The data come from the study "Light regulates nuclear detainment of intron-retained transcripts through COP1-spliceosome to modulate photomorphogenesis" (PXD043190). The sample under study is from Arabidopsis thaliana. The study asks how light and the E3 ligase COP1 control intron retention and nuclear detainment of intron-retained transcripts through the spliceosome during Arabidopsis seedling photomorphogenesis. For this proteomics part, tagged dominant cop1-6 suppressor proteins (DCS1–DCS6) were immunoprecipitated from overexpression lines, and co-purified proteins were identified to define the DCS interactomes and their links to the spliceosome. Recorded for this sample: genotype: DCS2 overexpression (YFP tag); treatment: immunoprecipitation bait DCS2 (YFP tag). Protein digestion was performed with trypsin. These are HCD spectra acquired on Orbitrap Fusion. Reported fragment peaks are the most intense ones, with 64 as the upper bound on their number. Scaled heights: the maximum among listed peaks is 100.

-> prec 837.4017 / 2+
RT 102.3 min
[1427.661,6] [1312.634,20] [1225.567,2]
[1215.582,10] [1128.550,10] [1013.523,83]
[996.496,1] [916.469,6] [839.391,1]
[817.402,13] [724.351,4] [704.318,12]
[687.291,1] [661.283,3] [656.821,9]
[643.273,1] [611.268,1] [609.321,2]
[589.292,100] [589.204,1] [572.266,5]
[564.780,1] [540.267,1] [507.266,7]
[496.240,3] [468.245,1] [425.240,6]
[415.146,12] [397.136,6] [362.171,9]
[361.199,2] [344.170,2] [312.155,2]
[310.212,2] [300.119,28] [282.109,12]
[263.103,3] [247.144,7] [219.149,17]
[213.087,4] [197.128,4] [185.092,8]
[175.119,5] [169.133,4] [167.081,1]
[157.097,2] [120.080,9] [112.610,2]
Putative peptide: VFDPSDPVLDPMWR - near certain, 99%
PTMs: none | Calculated monoisotopic mass: 1672.7919 Da | Matched intensity: 96% | Order not shown by the fragments: V1-F2, P11-M12
Matched peaks: immonium F = 120.080, internal-PS-CO = 157.097, internal-PS-H2O = 167.081, internal-PV-CO = 169.133, y1 = 175.119, internal-PS = 185.092, internal-PV = 197.128, internal-DP = 213.087, a2 = 219.149, b2 = 247.144, internal-FD = 263.103, internal-DPS-H2O = 282.109, internal-DPS = 300.119, internal-PVL = 310.212, internal-DPV = 312.155, y2-NH3 = 344.170, y2 = 361.199, b3 = 362.171, internal-DPSD = 415.146, internal-DPVL = 425.240, internal-PSDPV = 496.240, y8²⁺ = 507.266, y9²⁺ = 564.780, y4-NH3 = 572.266, y4 = 589.292, internal-PSDPVL = 609.321, b6-H2O = 643.273, y11²⁺ = 656.821, b6 = 661.283, y5-NH3 = 687.291, y5 = 704.318, y6 = 817.402, b8-H2O = 839.391, y7 = 916.469, y8-NH3 = 996.496, y8 = 1013.523, y9 = 1128.550, y10 = 1215.582, y11 = 1312.634, y12 = 1427.661